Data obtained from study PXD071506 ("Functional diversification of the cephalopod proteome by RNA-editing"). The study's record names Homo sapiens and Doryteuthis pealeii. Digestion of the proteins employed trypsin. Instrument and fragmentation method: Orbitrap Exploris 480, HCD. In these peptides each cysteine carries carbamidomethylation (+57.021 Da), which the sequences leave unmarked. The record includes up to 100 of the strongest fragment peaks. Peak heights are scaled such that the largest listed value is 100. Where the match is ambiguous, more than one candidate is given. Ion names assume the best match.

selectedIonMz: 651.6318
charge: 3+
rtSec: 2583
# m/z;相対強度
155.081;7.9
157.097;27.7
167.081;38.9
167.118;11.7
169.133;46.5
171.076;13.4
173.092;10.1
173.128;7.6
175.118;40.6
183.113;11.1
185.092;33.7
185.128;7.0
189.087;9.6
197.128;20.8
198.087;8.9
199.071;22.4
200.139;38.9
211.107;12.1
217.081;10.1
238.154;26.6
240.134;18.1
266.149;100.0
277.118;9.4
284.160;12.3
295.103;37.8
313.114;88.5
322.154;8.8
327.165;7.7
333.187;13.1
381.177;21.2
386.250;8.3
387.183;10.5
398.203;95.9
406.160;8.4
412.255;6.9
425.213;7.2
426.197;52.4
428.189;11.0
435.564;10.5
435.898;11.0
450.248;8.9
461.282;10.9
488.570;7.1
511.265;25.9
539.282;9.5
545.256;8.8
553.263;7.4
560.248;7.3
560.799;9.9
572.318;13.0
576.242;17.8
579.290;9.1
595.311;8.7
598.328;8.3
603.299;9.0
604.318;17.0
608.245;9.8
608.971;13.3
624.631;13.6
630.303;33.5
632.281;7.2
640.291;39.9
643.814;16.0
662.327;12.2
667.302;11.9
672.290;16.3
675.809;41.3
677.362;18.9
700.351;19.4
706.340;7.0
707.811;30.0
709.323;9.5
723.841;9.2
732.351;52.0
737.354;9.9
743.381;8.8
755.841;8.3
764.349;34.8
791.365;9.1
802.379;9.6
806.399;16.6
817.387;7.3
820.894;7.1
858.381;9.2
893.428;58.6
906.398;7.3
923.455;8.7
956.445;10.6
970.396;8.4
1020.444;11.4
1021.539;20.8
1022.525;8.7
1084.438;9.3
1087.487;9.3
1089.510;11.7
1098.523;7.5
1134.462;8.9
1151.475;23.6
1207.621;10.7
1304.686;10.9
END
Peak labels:
m/z 175.118: y1 +R
m/z 322.154: y2 +M[Oxidation]
m/z 450.248: y3 +K
m/z 579.290: y4 +E
m/z 428.189: y6^2+ +EM[Oxidation]
m/z 970.396: y7 +D
m/z 1084.438: y8 +N
m/z 608.245: y9^2+ +M
m/z 672.290: y10^2+ +K
m/z 707.811: y11^2+ +A
m/z 764.349: y12^2+ +L
m/z 820.894: y13^2+ +I
m/z 199.071: b2 +[Gln->pyro-Glu]-QS
m/z 313.114: b3 +N
m/z 426.197: b4 +I
m/z 539.282: b5 +L
m/z 1098.523: b10
m/z 386.250: y3-64
m/z 662.327: y5-64
m/z 791.365: y6-64
m/z 906.398: y7-64
m/z 1020.444: y8-64
m/z 1151.475: y9-64
m/z 576.242: y9-64^2+
m/z 640.291: y10-64^2+
m/z 675.809: y11-64^2+
m/z 732.351: y12-64^2+
m/z 755.841: y12-17^2+
m/z 295.103: b3-18
m/z 171.076: a2
m/z 398.203: a4
m/z 630.303: precursor-64^3+
m/z 412.255: int. NILA
Best match: [Gln->pyro-Glu]-QSNILAKMNDEM[Oxidation]EKM[Oxidation]R
Probability correct: 99%
Close rivals: none
Modifications: cyclisation to pyroglutamate on the N-terminus, oxidation on M12 and oxidation on M15 | Calculated monoisotopic mass: 1951.8802 Da | Precursor mass error: -3.4 ppm | Intensity explained: 43% | Cleavages seen: 13 of 15 | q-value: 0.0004 | Precursor neutral mass: 1951.874 Da | Residues whose order the peaks leave open: Q1-S2, E11-M12